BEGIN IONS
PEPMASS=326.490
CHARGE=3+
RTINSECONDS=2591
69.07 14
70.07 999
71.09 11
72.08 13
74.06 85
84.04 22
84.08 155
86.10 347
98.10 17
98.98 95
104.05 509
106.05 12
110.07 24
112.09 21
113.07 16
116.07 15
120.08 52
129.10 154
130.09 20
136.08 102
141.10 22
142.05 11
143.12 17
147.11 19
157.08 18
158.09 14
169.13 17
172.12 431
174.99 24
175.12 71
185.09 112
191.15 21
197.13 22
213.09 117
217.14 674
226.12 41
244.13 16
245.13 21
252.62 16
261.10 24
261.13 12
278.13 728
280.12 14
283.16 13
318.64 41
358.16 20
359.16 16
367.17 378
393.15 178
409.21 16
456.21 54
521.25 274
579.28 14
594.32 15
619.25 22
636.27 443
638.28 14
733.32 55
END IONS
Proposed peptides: {"LVEDMENK": 0.40, "something unlisted": 0.60}
Observed mass: 976.448 Da
Assigned peaks:
imm(V): 72.08
y1 2+: 74.06
imm(E-H2O): 84.04
imm(K-NH3): 84.08
imm(L/I): 86.10
imm(M): 104.05
y1-NH3: 130.09
y1: 147.11
y2-NH3: 244.13
y4-NH3 2+: 252.62
y4 2+: 261.13
y5 2+: 318.64
y4: 521.25
y5-NH3: 619.25
y5: 636.27

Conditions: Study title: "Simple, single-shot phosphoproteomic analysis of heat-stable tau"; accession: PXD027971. The study's record names Macaca mulatta and Rattus norvegicus. Conditions of this sample: material: dorsolateral prefrontal cortex; time: 19.5 years of age; age group: aged, low tau phosphorylation; extract: heat-stable fraction, total lysate (unenriched). The digestion used trypsin. Spectrometer: Q Exactive.